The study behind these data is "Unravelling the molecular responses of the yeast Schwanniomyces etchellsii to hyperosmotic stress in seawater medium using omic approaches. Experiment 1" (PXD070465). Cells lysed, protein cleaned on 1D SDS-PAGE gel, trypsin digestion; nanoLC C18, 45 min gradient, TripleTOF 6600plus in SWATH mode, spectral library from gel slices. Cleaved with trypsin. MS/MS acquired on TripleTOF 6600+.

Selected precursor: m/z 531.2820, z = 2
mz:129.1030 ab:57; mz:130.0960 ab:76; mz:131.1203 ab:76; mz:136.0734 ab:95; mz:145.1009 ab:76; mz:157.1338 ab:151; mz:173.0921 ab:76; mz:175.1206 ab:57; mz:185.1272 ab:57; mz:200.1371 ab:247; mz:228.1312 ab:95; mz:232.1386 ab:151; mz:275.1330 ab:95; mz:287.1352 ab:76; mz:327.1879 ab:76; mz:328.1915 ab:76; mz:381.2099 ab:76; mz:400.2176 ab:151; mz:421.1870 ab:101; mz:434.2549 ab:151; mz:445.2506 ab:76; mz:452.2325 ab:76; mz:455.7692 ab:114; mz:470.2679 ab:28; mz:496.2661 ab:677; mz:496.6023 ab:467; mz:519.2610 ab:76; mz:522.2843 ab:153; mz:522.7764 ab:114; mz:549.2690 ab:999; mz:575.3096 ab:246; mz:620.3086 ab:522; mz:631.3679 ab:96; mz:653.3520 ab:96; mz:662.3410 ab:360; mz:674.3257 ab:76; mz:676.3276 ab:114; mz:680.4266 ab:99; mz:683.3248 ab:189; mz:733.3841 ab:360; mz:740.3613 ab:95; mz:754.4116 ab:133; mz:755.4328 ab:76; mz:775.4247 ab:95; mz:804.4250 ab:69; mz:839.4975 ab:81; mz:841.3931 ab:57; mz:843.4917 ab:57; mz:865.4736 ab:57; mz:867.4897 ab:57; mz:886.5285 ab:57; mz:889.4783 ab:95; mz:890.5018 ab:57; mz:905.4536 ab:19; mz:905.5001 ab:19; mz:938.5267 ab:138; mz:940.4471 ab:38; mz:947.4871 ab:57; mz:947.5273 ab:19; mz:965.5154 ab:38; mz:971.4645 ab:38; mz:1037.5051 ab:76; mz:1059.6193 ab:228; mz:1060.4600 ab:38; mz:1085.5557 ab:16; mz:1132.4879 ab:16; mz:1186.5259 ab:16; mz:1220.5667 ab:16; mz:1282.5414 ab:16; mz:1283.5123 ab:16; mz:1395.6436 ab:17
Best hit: TANISGTELR
How sure: secure
Mods: none
Calculated monoisotopic mass: 1060.5513 Da
Intensity explained: 16%
Backbone bonds with an ion: 5 of 9
Order taken from the database: T1-A2, G6-L9
What each peak is:
173.09,b2
175.12,y1
287.14,b3
400.22,b4
522.28,precursor-H2O^2+
522.78,precursor-NH3^2+
575.31,y5
662.34,y6
775.42,y7
889.48,y8